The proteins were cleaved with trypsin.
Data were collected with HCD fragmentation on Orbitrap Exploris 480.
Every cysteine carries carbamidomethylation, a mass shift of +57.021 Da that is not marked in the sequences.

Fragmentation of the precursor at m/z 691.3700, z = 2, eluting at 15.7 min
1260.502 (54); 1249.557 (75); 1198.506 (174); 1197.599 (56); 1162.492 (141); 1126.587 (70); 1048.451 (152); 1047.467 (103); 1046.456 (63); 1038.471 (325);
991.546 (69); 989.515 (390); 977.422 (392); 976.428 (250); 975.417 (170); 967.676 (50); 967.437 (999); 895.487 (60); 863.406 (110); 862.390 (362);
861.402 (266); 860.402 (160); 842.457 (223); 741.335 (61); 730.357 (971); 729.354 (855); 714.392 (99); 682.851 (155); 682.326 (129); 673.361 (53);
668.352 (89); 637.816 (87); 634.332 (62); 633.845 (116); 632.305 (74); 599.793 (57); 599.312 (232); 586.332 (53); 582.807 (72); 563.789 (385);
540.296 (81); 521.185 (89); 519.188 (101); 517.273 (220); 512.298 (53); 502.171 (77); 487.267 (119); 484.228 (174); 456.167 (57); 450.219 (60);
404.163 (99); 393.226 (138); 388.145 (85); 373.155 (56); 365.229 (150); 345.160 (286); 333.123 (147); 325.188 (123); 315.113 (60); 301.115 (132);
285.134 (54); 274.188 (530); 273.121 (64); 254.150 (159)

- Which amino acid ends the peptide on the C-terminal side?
  Proline (P).

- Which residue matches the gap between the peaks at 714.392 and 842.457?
  A gap of 128.065 fits glutamine (Q), residue mass 128.059.

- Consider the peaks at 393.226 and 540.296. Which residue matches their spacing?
  The distance between the peaks is 147.070, which fits the residue mass of phenylalanine (F), 147.068.

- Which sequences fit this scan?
  ALAHFQQVSQRP
Reliability: 0.99

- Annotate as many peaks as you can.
    989.515 y8+
  563.789 y9++
  599.312 y10++
  842.457 y7+
  682.851 prec-NH3++
  365.229 a4+
  393.226 b4+
  487.267 y4+
  633.845 b11++
  714.392 y6+
  668.352 b6+
  540.296 b5+
  1126.587 y9+
  895.487 b8+
  1197.599 y10+
  586.332 y5+
  512.298 a5+

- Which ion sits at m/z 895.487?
  Ion b8+ is the peak at m/z 895.487: the first 8 residues (ALAHFQQV), charge 1+.